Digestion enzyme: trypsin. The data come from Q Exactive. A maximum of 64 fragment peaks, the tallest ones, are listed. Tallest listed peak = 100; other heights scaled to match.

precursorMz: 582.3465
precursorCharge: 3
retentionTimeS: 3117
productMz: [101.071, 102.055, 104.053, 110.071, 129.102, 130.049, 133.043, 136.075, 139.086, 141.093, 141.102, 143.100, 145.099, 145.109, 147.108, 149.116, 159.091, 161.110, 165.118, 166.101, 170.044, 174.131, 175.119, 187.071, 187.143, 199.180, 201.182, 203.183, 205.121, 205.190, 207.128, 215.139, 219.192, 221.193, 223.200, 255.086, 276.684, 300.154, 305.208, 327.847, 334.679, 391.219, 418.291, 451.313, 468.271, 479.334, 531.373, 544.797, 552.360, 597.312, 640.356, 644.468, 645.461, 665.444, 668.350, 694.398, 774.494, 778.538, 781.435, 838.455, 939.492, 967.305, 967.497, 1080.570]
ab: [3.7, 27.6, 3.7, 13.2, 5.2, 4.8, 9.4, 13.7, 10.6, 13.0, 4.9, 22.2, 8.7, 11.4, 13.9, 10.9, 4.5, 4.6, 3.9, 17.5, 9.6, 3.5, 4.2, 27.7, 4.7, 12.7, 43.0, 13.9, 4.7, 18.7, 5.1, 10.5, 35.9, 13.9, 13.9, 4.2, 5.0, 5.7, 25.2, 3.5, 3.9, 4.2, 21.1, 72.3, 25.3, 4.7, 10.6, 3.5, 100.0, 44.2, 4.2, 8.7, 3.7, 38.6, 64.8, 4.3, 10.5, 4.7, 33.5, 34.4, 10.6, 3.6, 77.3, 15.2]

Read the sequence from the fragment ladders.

The uncharged mass of the precursor at m/z 582.3465 (3+) is 1744.018 Da.

From the C-terminus, the y series, with water plus one proton (19.018) as its origin:
y1 451.313: +432.295 = K(+304.21)
y2 552.360: +101.047 = T
y3 665.444: +113.084 = L/I
Delta mass, final y ion to intact peptide (MH+): 1079.58 = a gap, left open

The b ions, taken from the N-terminus, build up from a proton (1.007):
b1 468.271: +467.264 = Y with the terminal +304.21
b2 597.312: +129.041 = E
b3 668.350: +71.038 = A
b4 781.435: +113.085 = L/I
b5 838.455: +57.020 = G
b6 967.497: +129.042 = E
b7 1080.570: +113.073 = L/I
Going from the last b ion to the whole peptide (MH+ minus water): 646.44 = a gap, left open

Sequence matched: [iTRAQ8plex]-YEALGEIITK[iTRAQ8plex] (theoretical mass 1744.023 Da). Telling L from I takes more than these masses.

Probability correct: 99%
Ion assignments:
  451.31 y1
  552.36 y2
  276.68 y2 2+
  665.44 y3
  468.27 b1
  597.31 b2
  668.35 b3
  781.44 b4
  838.46 b5
  967.50 b6
  1080.57 b7
  640.36 a3
  187.07 int. GE
  187.14 int. IT-CO
  215.14 int. IT
  300.15 int. LGE
  102.06 Imm-E
  136.08 Imm-Y
  305.21 intact tag